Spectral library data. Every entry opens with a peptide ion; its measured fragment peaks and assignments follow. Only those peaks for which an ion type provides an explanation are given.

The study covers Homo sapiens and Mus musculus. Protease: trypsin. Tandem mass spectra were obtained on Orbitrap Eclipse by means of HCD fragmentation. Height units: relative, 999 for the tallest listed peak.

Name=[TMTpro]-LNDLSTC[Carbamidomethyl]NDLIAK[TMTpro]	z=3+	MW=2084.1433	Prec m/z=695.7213
[230.077] 54 internal-ND,
[262.086] 83 internal-TC[Carbamidomethyl],
[275.081] 66 internal-C[Carbamidomethyl]N,
[305.215] 151 cleaved tag,
[343.161] 36 internal-NDL,
[390.108] 233 internal-C[Carbamidomethyl]ND,
[390.304] 59 a1+,
[418.299] 199 b1+,
[451.320] 455 y1+,
[491.156] 72 internal-TC[Carbamidomethyl]ND,
[522.357] 872 y2+,
[532.342] 147 b2+,
[635.441] 311 y3+,
[647.369] 999 b3+,
[732.458] 75 a4+,
[748.525] 63 y4+,
[760.452] 469 b4+,
[819.490] 36 a5+,
[829.474] 166 b5-H2O+,
[847.484] 250 b5+,
[920.536] 35 a6+,
[930.522] 125 b6-H2O+,
[948.532] 75 b6+,
[1337.632] 84 b9+
Reliability: 99%

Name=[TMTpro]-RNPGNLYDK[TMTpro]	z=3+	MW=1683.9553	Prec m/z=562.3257
[136.076] 371 immonium Y,
[231.161] 220 b1++,
[269.124] 307 internal-NPG,
[305.215] 572 cleaved tag,
[422.242] 428 b5++,
[451.320] 999 y1+,
[558.332] 927 b2-NH3+,
[566.347] 691 y2+,
[575.358] 220 b2+,
[617.829] 813 b8++,
[712.406] 222 b4-NH3+,
[729.412] 546 y3+,
[826.450] 446 b5-NH3+,
[843.476] 358 b5+,
[1234.650] 492 b8+
Reliability: 99%